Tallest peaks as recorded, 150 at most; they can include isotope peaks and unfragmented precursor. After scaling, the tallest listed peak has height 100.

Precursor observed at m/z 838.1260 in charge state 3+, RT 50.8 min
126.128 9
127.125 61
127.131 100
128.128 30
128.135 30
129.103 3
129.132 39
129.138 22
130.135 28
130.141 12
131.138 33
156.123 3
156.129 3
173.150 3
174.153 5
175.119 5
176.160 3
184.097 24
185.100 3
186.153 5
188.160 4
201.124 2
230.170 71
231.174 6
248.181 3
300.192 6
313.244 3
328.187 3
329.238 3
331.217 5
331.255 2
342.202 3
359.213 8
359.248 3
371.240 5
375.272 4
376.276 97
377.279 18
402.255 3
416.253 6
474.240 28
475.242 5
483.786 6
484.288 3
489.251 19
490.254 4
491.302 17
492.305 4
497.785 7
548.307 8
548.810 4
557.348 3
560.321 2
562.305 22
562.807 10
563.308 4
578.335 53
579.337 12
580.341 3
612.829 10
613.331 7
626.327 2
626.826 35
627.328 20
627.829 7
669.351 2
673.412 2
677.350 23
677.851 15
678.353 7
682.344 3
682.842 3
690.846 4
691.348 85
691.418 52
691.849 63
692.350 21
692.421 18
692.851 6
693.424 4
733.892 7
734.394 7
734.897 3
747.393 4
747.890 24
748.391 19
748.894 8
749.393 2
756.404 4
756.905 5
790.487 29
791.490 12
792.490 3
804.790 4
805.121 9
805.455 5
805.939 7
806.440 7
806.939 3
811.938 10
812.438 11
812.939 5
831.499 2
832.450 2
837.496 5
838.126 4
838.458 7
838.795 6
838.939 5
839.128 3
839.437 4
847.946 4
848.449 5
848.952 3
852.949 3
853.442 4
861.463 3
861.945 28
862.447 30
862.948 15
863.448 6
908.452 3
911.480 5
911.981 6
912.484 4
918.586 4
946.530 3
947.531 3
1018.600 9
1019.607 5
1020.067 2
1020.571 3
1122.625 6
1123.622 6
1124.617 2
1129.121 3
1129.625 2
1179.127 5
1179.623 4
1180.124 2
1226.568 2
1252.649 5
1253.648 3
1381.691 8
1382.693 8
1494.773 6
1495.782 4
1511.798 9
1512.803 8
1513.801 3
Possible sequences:
* [TMT6plex]-EDK[TMT6plex]YEEEIK[Succinyl]VLSDK[TMT6plex], probability 0.90
Modifications: a TMT 6/10/11-plex tag on the N-terminus, a TMT 6/10/11-plex tag on K3, succinylation on K9 and a TMT 6/10/11-plex tag on K14
Chemical formula: C103[13C]12H185N20[15N]3O38
Monoisotopic mass: 2511.3565 Da
Mass error: -0.1 ppm
Backbone bonds with an ion: 13 of 13
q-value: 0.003
Source protein: Tropomyosin alpha-1 chain (Tpm1, P58771)
Residues: 218-231
Taxon: Mus musculus
Annotated peaks:
mz,ion
126.128,tag reporter
127.125,tag reporter
127.131,tag reporter
128.128,tag reporter
128.135,tag reporter
129.132,tag reporter
129.138,tag reporter
130.135,tag reporter
130.141,tag reporter
131.138,tag reporter
201.124,internal LS
230.170,tag ion
231.174,tag ion M+1
300.192,internal VLS
328.187,internal K[Succinyl]V
331.217,a1+
342.202,internal IK[Succinyl]
359.213,b1+
359.248,y1-NH3+
376.276,y1+
377.279,y1+ M+1
416.253,b3++
474.240,b2+
475.242,b2+ M+1
491.302,y2+
492.305,y2+ M+1
497.785,b4++
560.321,y3-H2O+
562.305,b5++
562.807,b5++ M+1
563.308,b5++ M+2
578.335,y3+
579.337,y3+ M+1
580.341,y3+ M+2
626.826,b6++
627.328,b6++ M+1
627.829,b6++ M+2
673.412,y4-H2O+
682.344,b7-H2O++
682.842,b7-H2O++ M+1
691.348,b7++
691.418,y4+
691.849,b7++ M+1
692.350,b7++ M+2
692.421,y4+ M+1
692.851,b7++ M+3
693.424,y4+ M+2
747.890,b8++
748.391,b8++ M+1
748.894,b8++ M+2
749.393,b8++ M+3
790.487,y5+
791.490,y5+ M+1
792.490,y5+ M+2
831.499,b3+
838.126,precursor+++
838.458,precursor+++ M+1
838.795,precursor+++ M+2
839.128,precursor+++ M+3
861.945,b9++
862.447,b9++ M+1
862.948,b9++ M+2
863.448,b9++ M+3
911.480,b10++
911.981,b10++ M+1
912.484,b10++ M+2
1018.600,y6+
1019.607,y6+ M+1
1020.067,y12++
1020.571,y12++ M+1
1252.649,b6+
1253.648,b6+ M+1
1381.691,b7+
1382.693,b7+ M+1
1494.773,b8+
1495.782,b8+ M+1

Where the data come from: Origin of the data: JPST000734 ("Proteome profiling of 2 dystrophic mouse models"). The sample was prepared from Mus musculus. Experimental condition: strain: C57BL/6 background; material: tibialis anterior muscle; health: mixed: healthy and Duchenne muscular dystrophy models; time: 16 weeks of age; multiplexed genotypes: wild type, mdx, mdx52 (3 mice each); fraction: IEF fraction 19. Digestion enzyme: trypsin. Spectra were acquired by HCD fragmentation; the instrument was Q Exactive.